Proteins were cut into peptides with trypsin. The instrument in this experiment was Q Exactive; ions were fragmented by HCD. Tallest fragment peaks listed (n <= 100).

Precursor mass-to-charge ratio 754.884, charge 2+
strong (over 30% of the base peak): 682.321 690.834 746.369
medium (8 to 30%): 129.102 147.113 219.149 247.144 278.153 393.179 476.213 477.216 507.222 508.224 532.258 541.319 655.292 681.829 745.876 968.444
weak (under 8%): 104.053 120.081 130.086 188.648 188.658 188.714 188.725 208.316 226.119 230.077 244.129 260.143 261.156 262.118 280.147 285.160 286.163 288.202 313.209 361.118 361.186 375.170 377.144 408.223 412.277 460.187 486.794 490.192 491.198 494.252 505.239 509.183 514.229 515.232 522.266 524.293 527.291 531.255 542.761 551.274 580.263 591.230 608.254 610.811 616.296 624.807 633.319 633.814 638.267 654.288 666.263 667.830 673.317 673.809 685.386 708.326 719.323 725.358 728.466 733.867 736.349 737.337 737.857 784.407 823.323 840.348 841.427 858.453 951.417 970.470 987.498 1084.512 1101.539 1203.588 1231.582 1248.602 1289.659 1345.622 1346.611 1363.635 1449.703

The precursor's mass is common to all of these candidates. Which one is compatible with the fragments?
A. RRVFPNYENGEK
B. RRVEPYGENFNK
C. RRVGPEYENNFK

Answer: B

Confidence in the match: 0.99
Interpreted peaks: 120.081 is immonium F, 129.102 is y1-H2O, 130.086 is y1-NH3, 147.113 is y1, 244.129 is y2-NH3, 261.156 is y2, 313.209 is b2, 408.223 is y3, 412.277 is b3, 476.213 is y8-NH3++, 494.252 is b8++, 505.239 is y4-NH3, 522.266 is y4, 524.293 is b4-NH3, 541.319 is b4, 542.761 is b9-NH3++, 551.274 is b9++, 616.296 is b10-NH3++, 624.807 is b10++, 667.830 is y11-H2O++, 673.317 is b11-NH3++, 681.829 is b11++, 708.326 is y6, 745.876 is precursor-H2O++, 746.369 is precursor-NH3++, 784.407 is b6-NH3, 841.427 is b7-NH3, 858.453 is b7, 951.417 is y8-NH3, 968.444 is y8, 970.470 is b8-NH3, 987.498 is b8, 1084.512 is b9-NH3, 1101.539 is b9, 1231.582 is b10-NH3, 1248.602 is b10, 1345.622 is b11-NH3